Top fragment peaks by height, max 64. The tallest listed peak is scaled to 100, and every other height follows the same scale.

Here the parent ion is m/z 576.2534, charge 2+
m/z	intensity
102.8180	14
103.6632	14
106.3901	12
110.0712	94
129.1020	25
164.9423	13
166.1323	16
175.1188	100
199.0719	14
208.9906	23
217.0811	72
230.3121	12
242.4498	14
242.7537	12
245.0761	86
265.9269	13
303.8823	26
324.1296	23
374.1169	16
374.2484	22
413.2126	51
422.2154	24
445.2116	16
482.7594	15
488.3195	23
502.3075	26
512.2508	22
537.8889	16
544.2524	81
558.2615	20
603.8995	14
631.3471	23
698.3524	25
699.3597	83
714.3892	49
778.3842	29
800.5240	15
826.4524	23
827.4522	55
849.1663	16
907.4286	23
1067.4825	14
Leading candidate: DEEM[Oxidation]EQAKR [very high, 99%]
Share of listed intensity explained: 42% | Cleavages seen: 6 of 8 | Order not shown by the fragments: D1-E2, A7-K8
Peak annotations: [(175.12, "y(1)"), (217.08, "a(2)"), (245.08, "b(2)"), (374.12, "b(3)"), (374.25, "y(3)"), (445.21, "y(7)-H2O²⁺"), (502.31, "y(4)"), (544.25, "p-CH4SO²⁺"), (631.35, "y(5)"), (714.39, "y(6)-CH4SO"), (778.38, "y(6)"), (907.43, "y(7)")]

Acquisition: In terms of species, the sample is from Homo sapiens. Sample conditions: material: right atrium biopsy; clinical group: mitral valve regurgitation; fraction: 3. For digestion, trypsin was used. Fragmentation by HCD; spectra measured on Q Exactive.